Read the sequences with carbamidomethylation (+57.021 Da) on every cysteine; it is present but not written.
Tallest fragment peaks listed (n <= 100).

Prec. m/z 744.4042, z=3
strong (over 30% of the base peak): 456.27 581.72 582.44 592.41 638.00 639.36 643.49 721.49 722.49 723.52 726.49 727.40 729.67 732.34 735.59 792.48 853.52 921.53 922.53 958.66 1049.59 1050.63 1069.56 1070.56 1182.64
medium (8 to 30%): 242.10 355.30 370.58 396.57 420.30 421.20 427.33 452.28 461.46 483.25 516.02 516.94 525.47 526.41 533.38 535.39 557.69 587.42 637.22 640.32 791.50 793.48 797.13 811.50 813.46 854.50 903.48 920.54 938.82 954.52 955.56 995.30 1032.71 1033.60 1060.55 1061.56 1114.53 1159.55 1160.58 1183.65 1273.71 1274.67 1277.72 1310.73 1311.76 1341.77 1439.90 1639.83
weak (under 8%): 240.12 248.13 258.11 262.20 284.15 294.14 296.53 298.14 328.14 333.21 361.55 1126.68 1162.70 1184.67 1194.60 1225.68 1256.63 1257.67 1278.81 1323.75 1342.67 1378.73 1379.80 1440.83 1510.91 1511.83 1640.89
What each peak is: y3 +IGR[+10.0083] at 355.30, y4 +T at 456.27, y5 +K[+8.0142] at 592.41, y6 +E at 721.49, y7 +A at 792.48, y8 +E at 921.53, y8^2+ at 461.46, y9 +Q at 1049.59, y9^2+ at 525.47, y10 +L at 1162.70, y10^2+ at 581.72, y11 +D at 1277.72, y12 +T at 1378.73, y14^2+ +TL at 797.13, b4 at 483.25, b8 at 853.52, b8^2+ at 427.33, b9 +T at 954.52, b10 +D at 1069.56, b10^2+ at 535.39, b11 +L at 1182.64, b12 +Q at 1310.73, b13 +E at 1439.90, b14 +A at 1510.91, b15 +E at 1639.83, y8-18 at 903.48, b10-18^2+ at 526.41, b15-18^2+ at 811.50, y2 or b4^2+ at 242.10, b6 or y11^2+ at 639.36, b17^2+ or y17^2+ at 938.82, y7 13C at 793.48, b8 13C at 854.50, y8 13C at 922.53, b9 13C at 955.56, y9 13C at 1050.63, b10 13C at 1070.56, b11 13C at 1183.65, y11 13C at 1278.81, b12 13C at 1311.76, y12 13C at 1379.80, b13 13C at 1440.83, b14 13C at 1511.83, b15 13C at 1640.89
Best match: R[+10.0083]STQGVTLTDLQEAEK[+8.0142]TIGR[+10.0083] (very high, 99%)
Mods: a heavy SILAC label on R1, a heavy SILAC label on K16 and a heavy SILAC label on R20; Share of listed intensity explained: 53%; From protein: Protein phosphatase 1 regulatory subunit 12A (PPP1R12A, O14974); Location: 694-713; Species: Homo sapiens; Precursor neutral mass: 2230.191 Da

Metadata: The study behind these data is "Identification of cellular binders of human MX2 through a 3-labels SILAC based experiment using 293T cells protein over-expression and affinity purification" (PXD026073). Sample source (organism): Homo sapiens. Conditions of this sample: strain: 293T; material: cell lysate; extract: streptavidin affinity purification. For digestion, trypsin was used. Measured on LTQ Orbitrap Velos. The fragment scans are low resolution (about ±0.5 m/z).